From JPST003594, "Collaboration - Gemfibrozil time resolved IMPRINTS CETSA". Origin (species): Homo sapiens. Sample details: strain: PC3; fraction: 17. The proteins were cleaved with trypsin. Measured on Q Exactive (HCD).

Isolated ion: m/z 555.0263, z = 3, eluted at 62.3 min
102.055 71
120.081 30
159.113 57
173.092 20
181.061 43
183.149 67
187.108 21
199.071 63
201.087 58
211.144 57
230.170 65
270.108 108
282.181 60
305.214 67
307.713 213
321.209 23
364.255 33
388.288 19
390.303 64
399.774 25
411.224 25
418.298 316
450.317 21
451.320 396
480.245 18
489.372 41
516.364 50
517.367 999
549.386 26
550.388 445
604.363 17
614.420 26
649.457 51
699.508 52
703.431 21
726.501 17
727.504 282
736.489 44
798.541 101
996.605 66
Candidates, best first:
- [TMTpro]-LVPLAESVVK[TMTpro] (99%)
Monoisotopic mass: 1662.0577 Da
Error: -0.4 ppm
Matched intensity: 81%
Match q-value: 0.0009
Protein: Thymidine kinase, cytosolic (TK1, P04183)
Position in protein: 139-148
Protein's organism: Homo sapiens
Measured neutral mass: 1662.057 Da
Specificity: one end was not made by the enzyme
Annotated peaks: 102.055 immonium E, 159.113 int SV-CO, 173.092 int AE-CO, 183.149 int PL-CO, 187.108 int SV, 201.087 int AE, 211.144 int PL, 282.181 int PLA, 305.214 whole tag, 390.303 a1, 411.224 int PLAE, 418.298 b1, 451.320 y1, 489.372 a2, 517.367 b2, 550.388 y2, 614.420 b3, 649.457 y3, 699.508 a4, 727.504 b4, 736.489 y4, 798.541 b5, 996.605 b7-H2O